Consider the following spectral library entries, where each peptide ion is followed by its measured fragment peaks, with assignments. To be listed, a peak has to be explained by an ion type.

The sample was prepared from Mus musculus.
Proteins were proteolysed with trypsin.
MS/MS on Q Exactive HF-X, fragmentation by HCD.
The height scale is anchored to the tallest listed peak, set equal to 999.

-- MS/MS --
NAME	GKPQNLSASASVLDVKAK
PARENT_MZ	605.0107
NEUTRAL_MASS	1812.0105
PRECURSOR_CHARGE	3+
     mass       int assignment
=============================
  129.103       999    y1-H2O
  147.113       125        y1
  186.124       197        b2
  201.123        78    y2-NH3
  218.151        80        y2
  337.219        45      y6++
  340.162        83 PQN internal
  346.247       117        y3
  442.231        47      b9++
  445.315       175        y4
  453.245        99 PQNL internal
  560.343       240        y5
  673.426       477        y6
  708.366       167    b7-NH3
  772.496       137        y7
  796.439        79        b8
  859.532       192        y8
  954.494        61       b10
 1017.594        58       y10
 1023.524        99   b11-H2O
 1041.536        82       b11
 1175.660        38       y12
Conf.: firm

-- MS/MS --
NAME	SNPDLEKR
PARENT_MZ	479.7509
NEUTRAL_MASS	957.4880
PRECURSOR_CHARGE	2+
     mass       int assignment
=============================
   70.066       480     Imm-P
   84.045       113 Imm-E-H2O
   84.081       310 Imm-K-NH3
   86.097       253   Imm-L/I
   88.040        69     Imm-D
  112.087       184 Imm-R-NH3
  158.093       207    y1-NH3
  175.119       999        y1
  202.083       295        b2
  303.213        96        y2
  379.214       522      y6++
  545.338       103        y4
  639.272       503    b6-NH3
  660.367       113        y5
  757.425       363        y6
Conf.: firm